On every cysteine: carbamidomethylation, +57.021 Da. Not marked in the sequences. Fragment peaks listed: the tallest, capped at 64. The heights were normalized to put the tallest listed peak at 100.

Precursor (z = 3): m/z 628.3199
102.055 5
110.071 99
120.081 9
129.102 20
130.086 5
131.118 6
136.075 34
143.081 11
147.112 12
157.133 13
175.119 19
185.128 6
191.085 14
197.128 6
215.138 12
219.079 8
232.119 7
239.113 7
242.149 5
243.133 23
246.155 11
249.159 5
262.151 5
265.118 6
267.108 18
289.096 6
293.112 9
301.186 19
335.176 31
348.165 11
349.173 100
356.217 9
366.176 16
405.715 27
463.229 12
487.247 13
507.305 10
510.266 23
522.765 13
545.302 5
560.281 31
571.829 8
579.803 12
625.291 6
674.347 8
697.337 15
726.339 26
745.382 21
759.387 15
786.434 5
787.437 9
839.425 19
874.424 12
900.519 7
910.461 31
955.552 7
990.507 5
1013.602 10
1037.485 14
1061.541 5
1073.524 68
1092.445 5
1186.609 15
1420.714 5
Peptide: HEVPPHIYAITDTAYR - 99%
Modified residues: none
Monoisotopic mass: 1881.9373 Da
Precursor mass error: +0.3 ppm
Explained intensity: 65%
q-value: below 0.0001
Source protein: Myosin-10-like (LOC116307794, A0A6P8J216)
Measured neutral mass: 1881.938 Da
Explained peaks:
102.055 5 immonium E
110.071 99 immonium H
120.081 9 n/a
129.102 20 n/a
130.086 5 n/a
131.118 6 n/a
136.075 34 immonium Y
143.081 11 n/a
147.112 12 n/a
157.133 13 int AI-CO
175.119 19 y1
185.128 6 int AI
191.085 14 n/a
197.128 6 int VP
215.138 12 int IT
219.079 8 n/a
232.119 7 b4 2+
239.113 7 a2
242.149 5 n/a
243.133 23 n/a
246.155 11 n/a
249.159 5 n/a
262.151 5 n/a
265.118 6 n/a
267.108 18 b2
289.096 6 n/a
293.112 9 n/a
301.186 19 n/a
335.176 31 n/a
348.165 11 b3-H2O
349.173 100 b6 2+
356.217 9 n/a
366.176 16 b3
405.715 27 b7 2+
463.229 12 b4
487.247 13 b8 2+
507.305 10 n/a
510.266 23 y4
522.765 13 b9 2+
545.302 5 n/a
560.281 31 b5
571.829 8 n/a
579.803 12 n/a
625.291 6 y5
674.347 8 n/a
697.337 15 b6
726.339 26 y6
745.382 21 n/a
759.387 15 y13 2+
786.434 5 n/a
787.437 9 n/a
839.425 19 y7
874.424 12 n/a
900.519 7 n/a
910.461 31 y8
955.552 7 n/a
990.507 5 n/a
1013.602 10 n/a
1037.485 14 n/a
1061.541 5 n/a
1073.524 68 y9
1092.445 5 n/a
1186.609 15 y10
1420.714 5 y12

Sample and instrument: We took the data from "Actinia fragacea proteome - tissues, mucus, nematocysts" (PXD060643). The sample material stems from Actinia fragacea. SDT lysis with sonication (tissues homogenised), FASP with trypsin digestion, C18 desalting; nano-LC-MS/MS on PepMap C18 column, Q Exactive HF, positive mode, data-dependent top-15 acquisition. Experimental condition: material: nematocysts; extract: SDT buffer protein extract, trypsin digest. Protease for the digest: trypsin. The mass spectrometer used for acquisition was Q Exactive HF.